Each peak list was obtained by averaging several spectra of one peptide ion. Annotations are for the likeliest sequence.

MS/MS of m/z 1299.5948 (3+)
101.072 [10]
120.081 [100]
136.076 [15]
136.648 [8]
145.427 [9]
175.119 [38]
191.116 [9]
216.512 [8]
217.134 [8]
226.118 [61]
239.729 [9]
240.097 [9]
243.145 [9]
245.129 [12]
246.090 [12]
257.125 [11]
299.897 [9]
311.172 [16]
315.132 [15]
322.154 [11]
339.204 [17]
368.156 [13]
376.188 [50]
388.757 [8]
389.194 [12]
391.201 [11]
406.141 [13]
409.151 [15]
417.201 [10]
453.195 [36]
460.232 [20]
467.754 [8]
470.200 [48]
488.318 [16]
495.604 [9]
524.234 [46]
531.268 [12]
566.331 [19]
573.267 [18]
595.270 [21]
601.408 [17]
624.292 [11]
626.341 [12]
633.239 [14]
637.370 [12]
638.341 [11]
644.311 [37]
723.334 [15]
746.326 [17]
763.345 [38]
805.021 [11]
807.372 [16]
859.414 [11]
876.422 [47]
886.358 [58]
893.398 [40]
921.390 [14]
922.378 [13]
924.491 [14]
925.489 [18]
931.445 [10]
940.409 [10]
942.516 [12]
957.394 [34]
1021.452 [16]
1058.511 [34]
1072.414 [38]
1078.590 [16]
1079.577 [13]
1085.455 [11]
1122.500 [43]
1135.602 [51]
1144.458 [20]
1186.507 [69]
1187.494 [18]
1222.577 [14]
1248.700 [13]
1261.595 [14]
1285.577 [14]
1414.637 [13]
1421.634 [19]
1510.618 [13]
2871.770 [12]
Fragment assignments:
101.072	immonium Q
120.081	immonium F
175.119	y1
322.154	y2
376.188	internal FID
389.194	y3-CH4SO
406.141	b4
417.201	internal LTDS
453.195	y3
460.232	y4-CH4SO
470.200	y8-H2O++
524.234	y4
531.268	y5-CH4SO
595.270	y5
633.239	b6-NH3
723.334	y6
746.326	b7-NH3
763.345	b7
859.414	b8-NH3
876.422	b8
893.398	y8-CH4SO
957.394	y8
1021.452	y9-CH4SO
1085.455	y9
1122.500	y10-CH4SO
1186.507	y10
1187.494	y10 M+1
1285.577	y11
1421.634	b13
Putative peptide: SGM(+15.99)NPFLLDSEDVFIDLLTDSGTGAVTQSM(+15.99)QAAMM(+15.99)R (prob. 0.80); alternatively SGM(+15.99)NPFLLDSEDVFIDLLTDSGTGAVTQSM(+15.99)QAAM(+15.99)MR (prob. 0.05)
These differ only in where the modification sits.

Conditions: The sample material stems from Escherichia coli. Fragmentation by HCD.